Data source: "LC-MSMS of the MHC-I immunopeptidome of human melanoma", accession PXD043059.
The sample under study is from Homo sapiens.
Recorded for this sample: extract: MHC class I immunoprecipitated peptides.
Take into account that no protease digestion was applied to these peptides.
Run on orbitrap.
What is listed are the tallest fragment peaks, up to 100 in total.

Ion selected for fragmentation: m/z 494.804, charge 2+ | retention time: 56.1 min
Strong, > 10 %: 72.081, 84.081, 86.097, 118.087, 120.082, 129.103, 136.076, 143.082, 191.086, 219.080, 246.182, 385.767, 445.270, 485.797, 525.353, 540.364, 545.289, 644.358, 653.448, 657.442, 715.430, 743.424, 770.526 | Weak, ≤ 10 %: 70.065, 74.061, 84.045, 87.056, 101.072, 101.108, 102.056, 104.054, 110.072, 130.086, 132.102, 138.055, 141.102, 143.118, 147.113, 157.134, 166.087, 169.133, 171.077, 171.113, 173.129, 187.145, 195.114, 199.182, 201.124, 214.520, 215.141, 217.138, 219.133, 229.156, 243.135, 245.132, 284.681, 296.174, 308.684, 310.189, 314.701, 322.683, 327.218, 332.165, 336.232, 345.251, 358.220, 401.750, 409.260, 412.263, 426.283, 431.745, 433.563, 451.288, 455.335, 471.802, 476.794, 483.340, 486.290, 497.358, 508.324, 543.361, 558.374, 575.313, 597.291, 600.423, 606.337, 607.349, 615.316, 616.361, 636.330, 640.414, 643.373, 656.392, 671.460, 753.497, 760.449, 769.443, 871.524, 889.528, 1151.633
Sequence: SMLGRVVKV - 99%
Chemical formula: C43H81N13O11S
Explained intensity: 55%
Cleavages seen: 8 of 8
Source protein: Potassium voltage-gated channel subfamily KQT member 5 (KCNQ5, Q9NR82)
Position in protein: 601-609
Identified fragments:
191.086 → a2
770.526 → y7
657.442 → y6
86.097 → immonium L/I
219.080 → b2
743.424 → b7
72.081 → immonium V
84.081 → immonium K-NH3
715.430 → a7
246.182 → y2
644.358 → b6
545.289 → b5
385.767 → y7^2
485.797 → prec-H2O^2
118.087 → y1
616.361 → a6
451.288 → y8^2
229.156 → y2-NH3
871.524 → b8
486.290 → prec-NH3^2
104.054 → immonium M
143.118 → int LG-CO
217.138 → int ML-CO
640.414 → y6-NH3
753.497 → y7-NH3
345.251 → y3
332.165 → b3
426.283 → int LGRV
600.423 → y5
245.132 → int ML
322.683 → b6^2
483.340 → int RVVK
101.108 → immonium K
171.113 → int LG